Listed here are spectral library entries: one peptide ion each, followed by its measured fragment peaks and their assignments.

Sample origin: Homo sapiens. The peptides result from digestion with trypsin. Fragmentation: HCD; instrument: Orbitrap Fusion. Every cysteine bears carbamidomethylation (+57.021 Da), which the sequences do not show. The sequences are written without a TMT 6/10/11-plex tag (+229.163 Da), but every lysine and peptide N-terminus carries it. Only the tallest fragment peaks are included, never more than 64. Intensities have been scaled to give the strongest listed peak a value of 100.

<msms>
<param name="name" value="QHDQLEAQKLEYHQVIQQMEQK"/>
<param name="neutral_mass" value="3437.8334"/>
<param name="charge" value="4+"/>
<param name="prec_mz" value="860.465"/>
<masses>110.071 173.455 173.465 230.170 248.180 358.228 369.690 376.275 490.753 504.334 512.956 593.665 610.315 633.377 684.373 693.706 699.381 727.063 731.054 736.057 736.393 760.085 764.418 768.933 769.417 797.776 807.111 825.476 825.973 828.416 829.436 849.796 852.207 855.475 856.219 856.463 875.451 876.471 883.484 889.993 892.478 928.563 957.531 971.526 979.506 980.499 1002.519 1003.508 1020.535 1023.524 1026.059 1040.055 1090.572 1094.239 1094.913 1104.086 1116.590 1133.620 1153.622 1210.173 1210.661 1215.656 1232.688 1274.698</masses>
<heights>15.6 37.3 9.2 17.4 8.9 5.6 10.9 24.9 5.9 31.9 5.1 9.4 14.8 38.6 11.2 24.8 32.4 19.5 6.2 6.1 100.0 14.8 50.7 11.2 63.9 6.9 19.3 6.8 7.8 7.8 5.1 23.0 6.9 7.0 11.3 22.8 14.6 6.2 6.1 35.4 54.5 6.0 6.6 41.4 5.2 8.4 5.5 16.2 47.8 4.9 9.4 27.0 4.8 4.9 7.3 16.4 6.1 33.0 12.6 8.0 10.1 4.8 15.4 7.2</heights>
<ann>"immonium H" "" "" "intact tag" "" "b1" "b4²⁺" "y1" "b6²⁺" "y2" "b9³⁺" "b11³⁺" "b3" "y3" "" "b13³⁺" "" "" "" "" "b14³⁺" "" "y4" "b9²⁺" "b15³⁺" "" "b16³⁺" "b10²⁺" "b10²⁺ iso1" "" "" "b17³⁺" "" "" "" "" "y5-NH3" "" "" "b11²⁺" "y5" "" "" "b12²⁺" "" "b6" "y6-H2O" "y6-NH3" "y6" "" "" "b13²⁺" "" "" "" "b14²⁺" "y7-NH3" "y7" "b15²⁺" "" "" "y8-NH3" "y8" ""</ann>
</msms>
Match probability: 0.99

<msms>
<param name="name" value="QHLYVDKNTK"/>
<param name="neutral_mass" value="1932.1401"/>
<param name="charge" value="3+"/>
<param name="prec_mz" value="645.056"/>
<masses>110.071 138.055 168.065 172.072 173.150 173.452 173.462 186.076 204.087 230.170 248.181 273.108 285.156 330.233 354.177 358.228 376.276 383.286 408.741 467.293 474.315 474.816 495.288 532.330 565.846 581.864 591.369 593.016 608.373 609.300 623.733 630.380 639.056 639.382 663.398 686.435 719.938 754.128 771.437 788.467 791.496 794.509 808.148 816.479 821.824 843.989 852.498 870.503 880.004 880.506 881.007 888.017 888.516 889.017 890.020 948.623 950.596 985.532 1029.146 1063.655 1130.686 1162.723 1325.781 1624.902</masses>
<heights>4.4 13.5 5.6 10.3 5.0 4.7 12.9 5.8 6.8 36.5 19.3 4.7 5.6 7.5 4.5 21.8 10.6 4.8 7.6 3.9 4.0 42.0 15.6 3.9 8.2 8.3 9.7 3.9 11.0 9.0 4.4 7.3 5.9 11.5 16.8 24.1 15.6 25.6 7.2 32.1 3.9 3.7 5.4 24.4 4.4 4.1 12.5 6.1 5.4 9.2 11.0 21.4 52.1 63.2 100.0 6.0 5.2 21.7 12.3 4.5 4.2 4.6 4.0 7.5</heights>
<ann>"immonium H" "" "" "" "" "" "" "" "" "intact tag" "" "" "" "a1" "" "b1" "y1" "" "" "a2" "" "y4²⁺" "b2" "y5²⁺" "" "y6²⁺" "y3" "" "b3" "" "" "" "p-H2O³⁺" "p-NH3³⁺" "y7²⁺" "" "y8²⁺" "" "b4" "y9²⁺" "" "" "" "" "" "" "b5-H2O" "b5" "" "" "" "" "" "" "" "y4" "" "b6" "" "y5" "" "y6" "y7" ""</ann>
</msms>
Match probability: 0.99

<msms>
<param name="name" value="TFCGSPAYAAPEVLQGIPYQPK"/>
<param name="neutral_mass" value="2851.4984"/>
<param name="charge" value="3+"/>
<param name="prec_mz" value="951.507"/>
<masses>136.076 173.455 173.464 175.119 226.119 227.102 230.170 248.180 258.108 297.155 326.171 329.146 376.275 389.182 439.256 448.230 472.325 473.328 489.360 493.277 541.850 557.265 586.410 592.782 594.339 598.360 601.388 628.305 639.910 675.430 685.481 690.400 693.407 726.317 770.462 782.372 787.984 793.429 798.567 803.484 806.494 823.505 861.503 873.039 890.490 930.553 939.968 942.474 943.541 945.635 966.547 1031.609 1082.691 1102.640 1113.518 1184.560 1218.647 1255.596 1278.813 1430.774 1481.693 1574.964 1580.758 1929.762</masses>
<heights>22.2 40.0 15.7 7.4 15.3 17.3 23.4 28.5 9.8 14.3 17.0 8.6 20.2 7.6 4.4 4.5 5.8 100.0 5.4 5.3 4.9 11.1 13.2 12.6 4.5 7.6 9.9 5.8 7.4 6.2 11.0 14.8 8.6 5.5 5.5 14.2 45.2 4.5 13.1 15.8 6.2 9.9 82.3 4.7 4.6 27.0 7.8 5.6 16.9 9.9 6.6 13.5 8.4 9.5 11.0 22.2 4.5 59.5 19.0 5.9 5.7 4.8 4.6 7.3</heights>
<ann>"immonium Y" "" "" "" "" "" "intact tag" "" "" "" "int(PEV)" "" "y1" "int(PYQ)" "int(PEVL)" "" "" "y2" "" "" "" "" "" "" "" "" "y3" "" "" "" "" "" "" "" "" "b5" "" "" "" "" "" "" "y5" "" "" "" "" "" "" "" "" "y7" "" "" "b8" "b9" "" "b10" "" "" "b12" "" "b13" ""</ann>
</msms>
Match probability: 0.99

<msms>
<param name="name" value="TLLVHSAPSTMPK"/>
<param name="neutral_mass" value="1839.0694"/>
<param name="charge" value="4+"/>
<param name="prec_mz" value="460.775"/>
<masses>104.053 110.071 120.081 167.082 173.456 175.119 230.170 237.168 248.181 250.118 258.145 268.129 277.164 286.139 288.203 331.218 359.213 375.272 376.276 397.260 416.262 425.772 426.778 431.771 440.283 440.776 444.302 446.283 453.294 454.944 455.921 467.290 472.296 472.327 473.329 476.295 480.314 524.821 550.328 553.321 554.336 557.387 559.332 568.338 591.847 595.859 600.852 604.366 609.856 618.861 656.456 683.394 684.384 700.389 793.515 802.468 814.433 825.400 830.463 862.538 880.547 911.488 933.574 951.586</masses>
<heights>20.3 20.3 7.5 2.2 4.0 5.7 13.1 32.5 7.3 5.7 1.7 5.7 4.7 1.6 2.1 1.9 5.5 1.7 36.1 16.6 7.3 1.5 3.1 21.6 1.8 23.8 6.7 9.8 4.4 5.0 3.7 31.8 15.1 2.2 100.0 21.4 2.3 6.8 2.1 9.9 1.6 15.0 10.7 3.7 2.1 1.5 9.4 2.3 7.5 1.6 33.2 8.7 2.2 3.8 6.9 2.2 3.2 1.6 2.7 1.5 5.7 1.8 4.3 6.3</heights>
<ann>"immonium M" "immonium H" "" "" "" "" "intact tag" "y2²⁺" "" "" "" "int(PST-H2O)" "" "int(PST)" "" "b1" "" "" "y1" "b5²⁺" "" "" "" "b6-H2O²⁺" "" "b6²⁺" "b2" "" "" "" "" "b7-H2O²⁺" "" "" "y2" "b7²⁺" "" "b8²⁺" "" "" "" "b3" "b9-H2O²⁺" "b9²⁺" "" "" "" "y3" "b10-H2O²⁺" "b10²⁺" "b4" "" "b11²⁺" "" "b5" "" "" "" "" "b6-H2O" "b6" "" "b7-H2O" "b7"</ann>
</msms>
Match probability: 0.99

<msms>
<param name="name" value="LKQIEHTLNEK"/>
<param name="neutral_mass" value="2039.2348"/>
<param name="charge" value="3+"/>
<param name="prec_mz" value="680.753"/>
<masses>110.071 173.456 175.119 230.170 248.180 272.171 343.254 350.759 359.240 376.275 414.789 457.334 471.330 476.775 485.780 505.318 521.855 535.853 590.385 598.989 602.333 604.382 619.362 628.711 632.405 632.895 636.332 640.909 645.900 654.906 666.078 674.750 675.082 685.868 700.511 702.442 711.449 711.949 726.367 732.446 744.374 768.469 768.969 815.407 828.570 832.990 833.494 841.998 849.499 850.004 906.045 933.056 933.555 934.556 941.560 941.656 942.062 970.552 1004.494 1042.703 1070.698 1099.594 1204.601 1208.623</masses>
<heights>11.2 15.3 10.1 40.7 5.7 11.9 5.9 4.2 8.3 21.9 17.6 15.2 17.3 5.8 11.5 15.6 9.9 51.9 23.6 9.1 4.9 52.0 44.0 4.4 4.1 19.5 8.3 10.9 12.4 35.0 8.2 68.8 100.0 7.2 4.7 7.7 11.4 11.5 5.4 53.2 6.4 12.1 12.6 5.3 8.8 12.4 59.4 5.4 6.3 8.0 10.2 11.9 18.4 25.4 21.5 4.3 68.0 24.6 11.2 5.1 25.8 13.8 8.7 4.4</heights>
<ann>"immonium H" "" "" "intact tag" "" "" "b1" "b2²⁺" "" "y1" "b3²⁺" "" "b4²⁺" "y6-H2O²⁺" "y6²⁺" "y2" "" "b5²⁺" "" "" "y3-NH3" "b6²⁺" "y3" "" "" "" "" "" "b7-H2O²⁺" "b7²⁺" "" "p-H2O³⁺" "p-NH3³⁺" "" "b2" "b8-H2O²⁺" "b8²⁺" "b8²⁺ iso1" "" "y4" "" "b9²⁺" "b9²⁺ iso1" "" "b3" "b10²⁺" "y5" "" "y10²⁺" "y10²⁺ iso1" "" "" "" "" "" "b4" "" "y6" "" "a5" "b5" "y7" "" ""</ann>
</msms>
Match probability: 0.99